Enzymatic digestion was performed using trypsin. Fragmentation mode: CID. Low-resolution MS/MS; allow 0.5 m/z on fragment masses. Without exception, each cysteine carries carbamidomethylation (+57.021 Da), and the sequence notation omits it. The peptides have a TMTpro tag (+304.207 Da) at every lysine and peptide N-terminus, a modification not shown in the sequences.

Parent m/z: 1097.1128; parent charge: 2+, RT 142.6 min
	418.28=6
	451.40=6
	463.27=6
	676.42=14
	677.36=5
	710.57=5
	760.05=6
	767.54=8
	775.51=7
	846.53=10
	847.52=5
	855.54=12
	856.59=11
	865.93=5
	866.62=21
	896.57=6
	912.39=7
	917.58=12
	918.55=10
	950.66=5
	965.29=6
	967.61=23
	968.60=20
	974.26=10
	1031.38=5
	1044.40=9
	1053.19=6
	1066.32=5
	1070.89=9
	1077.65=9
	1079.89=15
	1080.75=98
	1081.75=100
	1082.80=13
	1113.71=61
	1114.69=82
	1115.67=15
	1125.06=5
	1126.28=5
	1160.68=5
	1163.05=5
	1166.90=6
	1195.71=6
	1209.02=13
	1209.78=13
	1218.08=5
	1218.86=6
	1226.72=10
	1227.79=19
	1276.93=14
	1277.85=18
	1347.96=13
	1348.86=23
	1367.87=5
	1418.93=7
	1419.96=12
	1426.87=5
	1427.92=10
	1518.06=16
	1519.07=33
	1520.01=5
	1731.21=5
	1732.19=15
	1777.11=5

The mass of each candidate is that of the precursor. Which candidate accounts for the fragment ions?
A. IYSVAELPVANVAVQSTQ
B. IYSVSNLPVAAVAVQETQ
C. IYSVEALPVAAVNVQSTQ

Selected: C, IYSVEALPVAAVNVQSTQ. Series b and y, matched ions: 13 for A, 9 for B and 18 for C.

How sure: very high
Peak annotations: b7 (1080.75); y11 (1113.71); b6 (967.61); b12 (1518.06); b9 (1276.93); y6 (676.42); y12-17 (1209.78); b10 (1347.96); y9 (917.58); y12 (1226.72); y8 (846.53); b4 (767.54); y7 (775.51); b11 (1418.93); b5 (896.57); y4 (463.27); b1 (418.28); y8 M+1 (847.52); b6-17 (950.66); b14 (1731.21); y6 M+1 (677.36); y14 (1426.87)